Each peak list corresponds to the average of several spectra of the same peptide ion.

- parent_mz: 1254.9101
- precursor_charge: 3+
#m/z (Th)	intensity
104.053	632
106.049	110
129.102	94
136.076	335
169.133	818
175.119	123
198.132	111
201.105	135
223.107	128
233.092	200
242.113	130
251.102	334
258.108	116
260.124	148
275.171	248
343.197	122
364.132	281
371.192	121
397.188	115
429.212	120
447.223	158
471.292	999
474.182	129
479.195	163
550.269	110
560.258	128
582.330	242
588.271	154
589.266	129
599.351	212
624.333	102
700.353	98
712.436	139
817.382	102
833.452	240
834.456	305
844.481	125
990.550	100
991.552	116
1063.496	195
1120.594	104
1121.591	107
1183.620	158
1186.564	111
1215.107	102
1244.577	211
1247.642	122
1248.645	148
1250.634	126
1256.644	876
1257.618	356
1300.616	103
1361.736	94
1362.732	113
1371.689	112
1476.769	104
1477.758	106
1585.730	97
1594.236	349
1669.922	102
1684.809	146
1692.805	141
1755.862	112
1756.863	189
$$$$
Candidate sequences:
* YSMPVPMMN[Deamidated]IIN[Deamidated]GGEHADNNVDIQ[Deamidated]EFMIQPVGAK [less likely, 15%]
* YSMPVPMMNIIN[Deamidated]GGEHADNN[Deamidated]VDIQ[Deamidated]EFMIQPVGAK [less likely, 15%]
* YSMPVPMMNIIN[Deamidated]GGEHADN[Deamidated]NVDIQ[Deamidated]EFMIQPVGAK [less likely, 10%]
* YSMPVPMMNIINGGEHADN[Deamidated]N[Deamidated]VDIQ[Deamidated]EFMIQPVGAK [less likely, 10%]
Localization is not certain.
Fragment ions for the leading candidate:
mz,ion
104.053,imm(M)
129.102,y1-H2O
136.076,imm(Y)
223.107,a2
233.092,b2-H2O
251.102,b2
275.171,y3
364.132,b3-H2O
471.292,y5
479.195,b4
560.258,b5-H2O
582.330,y6-NH3
599.351,y6
712.436,y7
990.550,y9
991.552,y9 iso1
1248.645,y11
1361.736,y12
1362.732,y12 iso1
1476.769,y13
1477.758,y13 iso1

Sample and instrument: The sample is from Escherichia coli. Fragmentation technique: HCD.